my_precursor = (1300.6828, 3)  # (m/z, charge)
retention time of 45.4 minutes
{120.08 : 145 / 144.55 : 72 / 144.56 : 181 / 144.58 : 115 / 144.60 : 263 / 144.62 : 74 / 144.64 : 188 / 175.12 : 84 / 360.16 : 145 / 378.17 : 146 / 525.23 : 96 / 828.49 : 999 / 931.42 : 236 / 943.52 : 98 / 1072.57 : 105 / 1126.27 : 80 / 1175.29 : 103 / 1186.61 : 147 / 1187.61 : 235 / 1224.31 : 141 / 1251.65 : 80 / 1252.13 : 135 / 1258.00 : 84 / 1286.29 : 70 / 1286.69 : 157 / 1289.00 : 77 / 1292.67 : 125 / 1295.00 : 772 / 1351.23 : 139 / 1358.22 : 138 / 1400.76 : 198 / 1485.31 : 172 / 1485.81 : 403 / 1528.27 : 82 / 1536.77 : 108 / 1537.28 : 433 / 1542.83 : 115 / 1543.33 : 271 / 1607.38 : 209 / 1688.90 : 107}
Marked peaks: 175.12: y1, 828.49: y8, 943.52: y9, 1072.57: y10, 1186.61: y11, 1485.31: y27^2, 1542.83: y28^2, 378.17: b3, 525.23: b4, 931.42: b7, 1536.77: b26^2, 360.16: b3-18, 1292.67: b22-17^2, 1528.27: b26-17^2, 1295.00: p-17^3, 120.08: Imm-F, 1485.81: y27^2 iso1, 1543.33: y28^2 iso1
Assignment: ETFFYKDGIVEFVRQLGTNKEVINEDPISISGVR (fairly confident)
Modified residues: none
Precursor mass error: +4.1 ppm
Intensity explained: 56%
Cleavages seen: 9 of 33
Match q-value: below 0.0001
Species: Akkermansia muciniphila
Measured neutral mass: 3899.027 Da

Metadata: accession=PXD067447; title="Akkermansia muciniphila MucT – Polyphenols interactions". The origin of the sample is Akkermansia muciniphila ATCC BAA-835. Conditions of this sample: strain: MucT (ATCC BAA-835); material: cells; medium: basal medium; treatment: vehicle control; time: 21 h. The protein sample was treated with trypsin for digestion. Acquisition details: instrument Orbitrap Exploris 480, fragmentation HCD.